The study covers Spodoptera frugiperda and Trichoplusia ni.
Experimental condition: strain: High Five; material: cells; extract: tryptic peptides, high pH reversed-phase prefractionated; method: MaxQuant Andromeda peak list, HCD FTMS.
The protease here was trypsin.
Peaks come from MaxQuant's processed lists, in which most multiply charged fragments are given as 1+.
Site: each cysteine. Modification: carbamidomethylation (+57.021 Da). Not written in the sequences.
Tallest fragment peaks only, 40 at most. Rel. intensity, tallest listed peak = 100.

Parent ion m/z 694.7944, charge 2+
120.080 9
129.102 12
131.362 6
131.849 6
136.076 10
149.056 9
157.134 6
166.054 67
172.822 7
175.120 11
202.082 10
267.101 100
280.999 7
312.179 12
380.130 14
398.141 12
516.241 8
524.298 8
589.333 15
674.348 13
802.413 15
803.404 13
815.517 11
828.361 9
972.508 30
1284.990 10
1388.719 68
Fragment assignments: y1+ = 166.054, y2+ = 267.101, y3+ = 398.141, b2+ = 202.082, b5+ = 516.241, y3-H2O+ = 380.130, F immonium = 120.080
Interpretation: NSTNVEQAFMTM[Oxidation] 90%
Formula: C56H89N15O22S2
Calculated monoisotopic mass: 1387.5748 Da
Intensity explained: 44%
Bonds covered: 5 of 11
Precursor neutral mass: 1387.574 Da
Residues whose order the peaks leave open: N1-S2, T3-V5, E6-F9